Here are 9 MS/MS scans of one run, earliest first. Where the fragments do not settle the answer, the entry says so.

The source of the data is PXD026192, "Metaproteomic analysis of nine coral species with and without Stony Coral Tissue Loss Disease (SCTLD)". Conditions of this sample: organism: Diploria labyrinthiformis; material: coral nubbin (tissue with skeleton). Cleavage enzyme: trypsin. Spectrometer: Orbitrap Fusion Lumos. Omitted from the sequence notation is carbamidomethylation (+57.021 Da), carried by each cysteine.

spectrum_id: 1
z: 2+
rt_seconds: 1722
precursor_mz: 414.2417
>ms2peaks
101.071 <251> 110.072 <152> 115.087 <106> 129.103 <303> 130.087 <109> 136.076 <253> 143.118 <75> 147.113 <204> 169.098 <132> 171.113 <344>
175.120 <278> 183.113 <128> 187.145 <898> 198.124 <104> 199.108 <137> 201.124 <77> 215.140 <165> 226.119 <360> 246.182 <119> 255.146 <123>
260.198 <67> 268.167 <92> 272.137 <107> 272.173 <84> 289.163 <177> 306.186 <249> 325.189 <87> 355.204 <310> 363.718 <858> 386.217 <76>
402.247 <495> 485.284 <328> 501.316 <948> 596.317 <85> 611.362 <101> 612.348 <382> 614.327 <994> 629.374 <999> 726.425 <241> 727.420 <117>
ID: TPQVLNR
Posterior probability: 0.98
Fragment matches: y5 = 629.37 | y4 = 501.32 | y6++ = 363.72 | y3 = 402.25 | y5-NH3 = 612.35 | internal PQ = 226.12 | a2 = 171.11 | y6-NH3++ = 355.20 | y1 = 175.12 | immonium Q = 101.07 | y6 = 726.43 | y2 = 289.16 | b2 = 199.11 | y2-NH3 = 272.14 | internal PQ-CO = 198.12 | internal PQV = 325.19

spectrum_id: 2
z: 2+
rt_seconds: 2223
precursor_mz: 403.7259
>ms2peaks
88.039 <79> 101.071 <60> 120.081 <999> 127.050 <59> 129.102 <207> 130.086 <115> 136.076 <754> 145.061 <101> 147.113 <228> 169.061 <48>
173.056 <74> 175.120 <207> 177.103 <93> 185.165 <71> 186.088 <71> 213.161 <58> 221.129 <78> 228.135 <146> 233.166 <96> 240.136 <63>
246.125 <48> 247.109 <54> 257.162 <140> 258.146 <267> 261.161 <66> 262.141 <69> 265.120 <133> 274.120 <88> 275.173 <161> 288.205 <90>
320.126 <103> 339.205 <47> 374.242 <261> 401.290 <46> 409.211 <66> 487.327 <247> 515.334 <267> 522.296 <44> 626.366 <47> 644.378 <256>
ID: DGFIVQK
Posterior probability: 0.85
Fragment matches: immonium F = 120.08 | y2-NH3 = 258.15 | y3 = 374.24 | y4 = 487.33 | y1 = 147.11 | y1-H2O = 129.10 | y2 = 275.17 | internal VQ = 228.14 | y2-H2O = 257.16 | y1-NH3 = 130.09 | b3 = 320.13 | a2 = 145.06 | internal FI-CO = 233.17 | a1 = 88.04 | b2 = 173.06 | internal IV-CO = 185.17 | internal FI = 261.16 | immonium Q = 101.07 | internal IV = 213.16

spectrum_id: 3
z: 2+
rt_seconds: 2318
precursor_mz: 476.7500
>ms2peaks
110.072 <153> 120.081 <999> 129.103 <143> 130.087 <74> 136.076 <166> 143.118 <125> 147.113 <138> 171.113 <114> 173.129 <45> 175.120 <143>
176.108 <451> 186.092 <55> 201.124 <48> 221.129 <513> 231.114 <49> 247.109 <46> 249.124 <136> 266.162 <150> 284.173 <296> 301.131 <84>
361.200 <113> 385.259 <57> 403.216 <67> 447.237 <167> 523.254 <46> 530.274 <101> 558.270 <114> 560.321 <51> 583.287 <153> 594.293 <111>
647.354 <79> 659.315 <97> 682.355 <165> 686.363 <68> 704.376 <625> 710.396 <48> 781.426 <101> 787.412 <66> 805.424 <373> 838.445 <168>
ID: FTGSIYHK
Posterior probability: 0.99
Fragment matches: immonium F = 120.08 | y6 = 704.38 | a2 = 221.13 | y7 = 805.42 | y2 = 284.17 | y3 = 447.24 | immonium Y = 136.08 | immonium H = 110.07 | y2-H2O = 266.16 | y1-H2O = 129.10 | y1 = 147.11 | b2 = 249.12 | internal YH = 301.13 | y5 = 647.35 | y1-NH3 = 130.09 | y6-H2O = 686.36 | y7++ = 403.22 | y7-H2O = 787.41 | y4 = 560.32 | b2-H2O = 231.11 | internal SI = 201.12 | internal SI-CO = 173.13

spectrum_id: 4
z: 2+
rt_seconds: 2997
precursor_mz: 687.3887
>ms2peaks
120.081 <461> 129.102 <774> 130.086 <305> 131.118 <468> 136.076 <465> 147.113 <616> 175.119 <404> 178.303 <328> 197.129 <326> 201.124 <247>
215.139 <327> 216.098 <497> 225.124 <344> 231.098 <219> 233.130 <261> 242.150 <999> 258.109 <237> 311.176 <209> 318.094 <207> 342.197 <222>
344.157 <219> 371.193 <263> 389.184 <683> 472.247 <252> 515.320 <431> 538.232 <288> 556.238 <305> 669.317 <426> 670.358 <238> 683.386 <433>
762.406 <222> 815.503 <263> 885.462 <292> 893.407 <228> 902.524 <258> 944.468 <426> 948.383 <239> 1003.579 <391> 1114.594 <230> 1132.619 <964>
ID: LQETSSGLAGVLAK
Posterior probability: 0.90
Fragment matches: b2 = 242.15 | y12 = 1132.62 | y1-H2O = 129.10 | y1 = 147.11 | b10 = 944.47 | y11 = 1003.58 | b2-NH3 = 225.12 | y1-NH3 = 130.09 | b3 = 371.19 | y9 = 815.50 | y10 = 902.52 | y2-NH3 = 201.12

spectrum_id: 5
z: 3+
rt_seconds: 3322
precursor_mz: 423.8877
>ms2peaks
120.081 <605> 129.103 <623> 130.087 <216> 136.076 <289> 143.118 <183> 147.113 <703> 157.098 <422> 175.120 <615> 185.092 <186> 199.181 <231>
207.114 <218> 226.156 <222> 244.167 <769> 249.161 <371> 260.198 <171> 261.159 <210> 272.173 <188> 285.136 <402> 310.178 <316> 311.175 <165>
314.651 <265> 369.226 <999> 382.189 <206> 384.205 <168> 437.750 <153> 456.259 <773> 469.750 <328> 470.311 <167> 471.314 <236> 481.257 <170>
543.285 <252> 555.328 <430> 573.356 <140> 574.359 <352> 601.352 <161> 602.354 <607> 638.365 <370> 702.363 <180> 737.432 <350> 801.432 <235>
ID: none found

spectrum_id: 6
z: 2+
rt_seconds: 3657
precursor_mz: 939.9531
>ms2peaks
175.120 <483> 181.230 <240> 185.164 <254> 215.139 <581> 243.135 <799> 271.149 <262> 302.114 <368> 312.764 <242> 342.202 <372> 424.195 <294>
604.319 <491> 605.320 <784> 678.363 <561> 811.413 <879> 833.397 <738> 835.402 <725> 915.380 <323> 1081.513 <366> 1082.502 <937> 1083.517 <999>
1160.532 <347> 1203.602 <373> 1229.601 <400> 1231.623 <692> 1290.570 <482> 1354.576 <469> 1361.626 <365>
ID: unknown

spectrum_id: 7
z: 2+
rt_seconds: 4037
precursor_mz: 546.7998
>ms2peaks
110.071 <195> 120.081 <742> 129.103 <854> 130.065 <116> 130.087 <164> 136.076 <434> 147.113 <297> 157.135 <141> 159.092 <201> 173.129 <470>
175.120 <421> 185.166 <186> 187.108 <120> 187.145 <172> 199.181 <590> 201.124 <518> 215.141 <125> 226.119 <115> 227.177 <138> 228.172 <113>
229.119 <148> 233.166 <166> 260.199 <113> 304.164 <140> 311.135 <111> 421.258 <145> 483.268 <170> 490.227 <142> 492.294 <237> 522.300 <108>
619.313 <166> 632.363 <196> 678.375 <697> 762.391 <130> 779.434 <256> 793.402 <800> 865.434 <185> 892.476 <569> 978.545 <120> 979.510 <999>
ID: ISVDWAFVR
Posterior probability: 0.98
Fragment matches: y8 = 979.51 | y6 = 793.40 | immonium F = 120.08 | y5 = 678.38 | y7 = 892.48 | b2 = 201.12 | a2 = 173.13 | y1 = 175.12 | y4 = 492.29 | immonium W = 159.09 | y3 = 421.26 | internal SV = 187.11

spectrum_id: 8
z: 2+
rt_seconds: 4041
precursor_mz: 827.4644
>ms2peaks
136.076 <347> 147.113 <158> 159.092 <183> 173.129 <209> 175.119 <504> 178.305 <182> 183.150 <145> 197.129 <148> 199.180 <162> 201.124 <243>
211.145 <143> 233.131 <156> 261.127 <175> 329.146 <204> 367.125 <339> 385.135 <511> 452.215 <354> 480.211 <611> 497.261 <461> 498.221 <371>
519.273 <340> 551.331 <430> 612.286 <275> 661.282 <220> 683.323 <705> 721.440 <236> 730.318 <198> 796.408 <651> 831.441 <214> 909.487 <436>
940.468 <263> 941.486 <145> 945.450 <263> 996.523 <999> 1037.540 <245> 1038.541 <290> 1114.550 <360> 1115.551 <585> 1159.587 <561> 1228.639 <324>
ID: no peptide assigned

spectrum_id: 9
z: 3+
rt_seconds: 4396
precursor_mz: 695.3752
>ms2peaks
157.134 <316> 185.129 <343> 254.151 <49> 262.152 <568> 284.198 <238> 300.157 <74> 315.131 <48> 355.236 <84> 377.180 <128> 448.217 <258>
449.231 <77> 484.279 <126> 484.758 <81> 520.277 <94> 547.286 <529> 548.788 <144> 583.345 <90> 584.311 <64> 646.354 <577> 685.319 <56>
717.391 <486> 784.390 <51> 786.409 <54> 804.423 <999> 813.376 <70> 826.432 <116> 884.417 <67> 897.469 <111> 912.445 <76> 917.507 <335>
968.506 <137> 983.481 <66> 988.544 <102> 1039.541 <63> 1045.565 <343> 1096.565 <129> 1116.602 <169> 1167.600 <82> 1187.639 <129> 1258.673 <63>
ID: AIVAEVNEAAAGALSAVVADSR
Posterior probability: 0.99
Fragment matches: y8 = 804.42 | y6 = 646.35 | y2 = 262.15 | y5 = 547.29 | y7 = 717.39 | y11 = 1045.57 | b2 = 185.13 | y9 = 917.51 | a2 = 157.13 | y4 = 448.22 | b3 = 284.20 | y12 = 1116.60 | b10 = 968.51 | y13 = 1187.64 | b12 = 1096.57 | y3 = 377.18 | b5 = 484.28 | b8 = 826.43 | b9 = 897.47 | y10 = 988.54 | b6 = 583.35 | b4 = 355.24 | b13 = 1167.60 | internal VAE = 300.16 | y14 = 1258.67 | b11 = 1039.54 | y8-H2O = 786.41 | internal NEA = 315.13